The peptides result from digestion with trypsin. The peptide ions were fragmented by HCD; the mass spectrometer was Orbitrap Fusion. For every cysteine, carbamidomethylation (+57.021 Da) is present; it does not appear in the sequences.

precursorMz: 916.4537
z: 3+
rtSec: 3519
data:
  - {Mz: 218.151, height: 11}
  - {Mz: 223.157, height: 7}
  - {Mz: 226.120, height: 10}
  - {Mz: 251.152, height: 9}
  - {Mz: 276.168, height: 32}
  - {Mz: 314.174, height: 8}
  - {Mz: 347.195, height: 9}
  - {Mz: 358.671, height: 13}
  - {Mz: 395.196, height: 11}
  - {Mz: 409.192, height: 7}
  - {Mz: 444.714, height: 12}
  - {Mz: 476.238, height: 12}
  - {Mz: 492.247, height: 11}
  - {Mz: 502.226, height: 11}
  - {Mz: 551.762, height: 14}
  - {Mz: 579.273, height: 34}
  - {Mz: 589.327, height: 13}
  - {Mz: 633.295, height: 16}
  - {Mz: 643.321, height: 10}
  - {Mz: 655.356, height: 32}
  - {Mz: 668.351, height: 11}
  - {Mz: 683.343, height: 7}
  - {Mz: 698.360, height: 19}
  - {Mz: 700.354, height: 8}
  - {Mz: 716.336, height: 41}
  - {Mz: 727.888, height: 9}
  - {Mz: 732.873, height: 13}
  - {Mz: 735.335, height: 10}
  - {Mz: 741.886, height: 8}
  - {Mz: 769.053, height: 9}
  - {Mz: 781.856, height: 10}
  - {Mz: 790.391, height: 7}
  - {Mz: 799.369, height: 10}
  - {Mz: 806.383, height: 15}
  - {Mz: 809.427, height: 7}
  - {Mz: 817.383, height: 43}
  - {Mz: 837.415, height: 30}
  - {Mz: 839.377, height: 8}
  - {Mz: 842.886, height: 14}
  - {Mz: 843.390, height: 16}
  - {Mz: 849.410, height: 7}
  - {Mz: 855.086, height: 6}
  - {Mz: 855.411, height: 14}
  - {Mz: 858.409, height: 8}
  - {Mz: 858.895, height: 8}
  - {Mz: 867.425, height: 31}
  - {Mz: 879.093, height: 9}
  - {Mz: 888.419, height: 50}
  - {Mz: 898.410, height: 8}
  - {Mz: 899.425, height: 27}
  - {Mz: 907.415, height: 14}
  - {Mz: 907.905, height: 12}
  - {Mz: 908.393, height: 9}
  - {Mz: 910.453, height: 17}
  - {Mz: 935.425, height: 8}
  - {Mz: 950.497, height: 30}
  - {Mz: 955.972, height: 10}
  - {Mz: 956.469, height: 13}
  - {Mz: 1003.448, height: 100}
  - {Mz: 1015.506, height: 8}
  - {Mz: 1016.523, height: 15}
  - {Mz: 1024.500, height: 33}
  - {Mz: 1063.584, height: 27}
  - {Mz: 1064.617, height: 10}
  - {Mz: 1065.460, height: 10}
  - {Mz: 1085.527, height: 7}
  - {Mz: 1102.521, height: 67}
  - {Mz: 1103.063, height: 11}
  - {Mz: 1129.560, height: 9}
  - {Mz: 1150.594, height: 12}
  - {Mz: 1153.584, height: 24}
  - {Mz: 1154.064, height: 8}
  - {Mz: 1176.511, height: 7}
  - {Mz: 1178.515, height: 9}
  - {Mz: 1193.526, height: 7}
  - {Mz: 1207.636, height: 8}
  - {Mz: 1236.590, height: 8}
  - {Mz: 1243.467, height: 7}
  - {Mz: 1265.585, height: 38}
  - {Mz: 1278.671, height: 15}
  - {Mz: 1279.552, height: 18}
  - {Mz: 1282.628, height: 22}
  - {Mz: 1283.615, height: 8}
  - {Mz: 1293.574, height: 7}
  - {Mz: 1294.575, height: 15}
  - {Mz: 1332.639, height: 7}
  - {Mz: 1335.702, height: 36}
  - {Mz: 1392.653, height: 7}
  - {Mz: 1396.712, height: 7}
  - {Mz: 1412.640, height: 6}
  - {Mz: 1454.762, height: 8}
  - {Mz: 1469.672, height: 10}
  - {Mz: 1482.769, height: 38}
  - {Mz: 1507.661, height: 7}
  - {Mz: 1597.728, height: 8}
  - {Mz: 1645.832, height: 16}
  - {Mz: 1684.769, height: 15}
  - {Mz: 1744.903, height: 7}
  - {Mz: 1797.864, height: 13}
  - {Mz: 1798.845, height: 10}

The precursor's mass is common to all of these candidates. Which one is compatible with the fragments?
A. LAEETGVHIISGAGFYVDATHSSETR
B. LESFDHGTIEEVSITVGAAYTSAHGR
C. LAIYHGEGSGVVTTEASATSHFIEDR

Choice A (LAEETGVHIISGAGFYVDATHSSETR).

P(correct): 99%
Peaks accounted for: 276.168 -> y2 +TR | 492.247 -> y4 +SE | 579.273 -> y5 +S | 716.336 -> y6 +H | 358.671 -> y6^2 | 817.383 -> y7 +T | 409.192 -> y7^2 | 888.419 -> y8 +A | 444.714 -> y8^2 | 1003.448 -> y9 +D | 502.226 -> y9^2 | 1102.521 -> y10 +V | 551.762 -> y10^2 | 1265.585 -> y11 +Y | 633.295 -> y11^2 | 1412.640 -> y12 +F | 1469.672 -> y13 +G | 735.335 -> y13^2 | 1597.728 -> y15 +GA | 799.369 -> y15^2 | 1684.769 -> y16 +S | 842.886 -> y16^2 | 1797.864 -> y17 +I | 899.425 -> y17^2 | 955.972 -> y18^2 +I | 1024.500 -> y19^2 +H | 314.174 -> b3 +LAE | 700.354 -> b7 | 837.415 -> b8 +H | 950.497 -> b9 +I | 1063.584 -> b10 +I | 1207.636 -> b12 +SG | 1278.671 -> b13 +A | 1335.702 -> b14 +G | 668.351 -> b14^2 | 1482.769 -> b15 +F | 741.886 -> b15^2 | 1645.832 -> b16 +Y | 1744.903 -> b17 +V | 1236.590 -> b24^2 | 1015.506 -> y19-H2O^2 | 732.873 -> b15-H2O^2 | 1454.762 -> a15 | 910.453 -> parent-H2O^3 | 223.157 -> int. HI-CO | 251.152 -> int. HI | 843.390 -> y16^2 iso1 | 956.469 -> y18^2 iso1